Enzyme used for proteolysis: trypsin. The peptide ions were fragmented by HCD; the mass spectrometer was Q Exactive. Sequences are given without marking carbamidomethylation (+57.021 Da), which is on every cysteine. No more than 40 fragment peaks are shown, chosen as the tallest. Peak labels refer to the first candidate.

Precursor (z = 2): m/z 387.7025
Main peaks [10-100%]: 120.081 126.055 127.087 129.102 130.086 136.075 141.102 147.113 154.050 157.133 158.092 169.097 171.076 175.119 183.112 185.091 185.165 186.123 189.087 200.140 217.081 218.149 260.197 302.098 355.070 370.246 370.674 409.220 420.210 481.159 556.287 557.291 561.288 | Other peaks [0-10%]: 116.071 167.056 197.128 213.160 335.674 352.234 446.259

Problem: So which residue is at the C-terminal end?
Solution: Lysine, symbol K.

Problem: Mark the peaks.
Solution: 147.113 [y1]; 260.197 [y2]; 446.259 [y4]; 561.288 [y5]; 129.102 [y1-H2O]; 130.086 [y1-NH3]; 186.123 [a2]; 302.098 [int DDA]

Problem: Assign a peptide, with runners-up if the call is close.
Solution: NVDDALK (prob. 0.98)

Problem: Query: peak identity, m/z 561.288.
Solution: At m/z 561.288 the ion is y5, which denotes the last 5 residues (DDALK), charge 1+.

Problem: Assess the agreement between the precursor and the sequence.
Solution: That is an error of -1.9 ppm, since the calculated m/z is 387.7032.